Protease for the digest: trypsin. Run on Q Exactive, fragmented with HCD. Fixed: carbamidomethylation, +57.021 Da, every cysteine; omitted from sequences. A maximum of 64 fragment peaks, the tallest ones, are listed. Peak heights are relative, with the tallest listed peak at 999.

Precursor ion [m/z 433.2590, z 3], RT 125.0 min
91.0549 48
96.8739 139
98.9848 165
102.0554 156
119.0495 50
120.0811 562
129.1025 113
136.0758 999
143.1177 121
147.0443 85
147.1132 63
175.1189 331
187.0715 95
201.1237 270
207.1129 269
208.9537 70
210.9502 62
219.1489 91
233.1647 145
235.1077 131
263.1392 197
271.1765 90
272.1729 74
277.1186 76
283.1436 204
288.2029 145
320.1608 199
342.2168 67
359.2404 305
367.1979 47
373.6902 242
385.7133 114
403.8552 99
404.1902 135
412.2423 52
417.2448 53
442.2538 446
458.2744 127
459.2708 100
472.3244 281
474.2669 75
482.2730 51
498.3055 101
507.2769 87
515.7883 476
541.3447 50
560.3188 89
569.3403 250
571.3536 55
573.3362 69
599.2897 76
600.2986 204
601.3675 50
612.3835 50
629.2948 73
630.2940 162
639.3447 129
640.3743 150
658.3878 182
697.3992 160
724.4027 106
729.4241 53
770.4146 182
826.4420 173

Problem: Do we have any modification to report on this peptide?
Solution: No, none to report.

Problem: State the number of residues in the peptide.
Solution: It has 12 residues.

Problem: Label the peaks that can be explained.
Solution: {"102.0554": "immonium E", "175.1189": "y1", "271.1765": "y2-17", "288.2029": "y2", "342.2168": "y3-17", "359.2404": "y3", "472.3244": "y4", "498.3055": "b4", "541.3447": "a5", "569.3403": "b5", "601.3675": "y5", "612.3835": "a6", "640.3743": "b6", "658.3878": "y6", "697.3992": "b7", "729.4241": "y7", "826.4420": "b8"}

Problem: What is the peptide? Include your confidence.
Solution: IRDLAAGELALR
Probability: 99%
Could also be: none close

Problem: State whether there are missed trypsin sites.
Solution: After R2; 1 in total.

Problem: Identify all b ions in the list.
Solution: b4, b5, b6, b7 and b8.

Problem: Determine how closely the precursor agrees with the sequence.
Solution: The m/z should be 433.2577 in theory, so the error is +2.9 ppm.

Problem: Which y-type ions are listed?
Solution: y1, y2, y3, y4, y5, y6 and y7.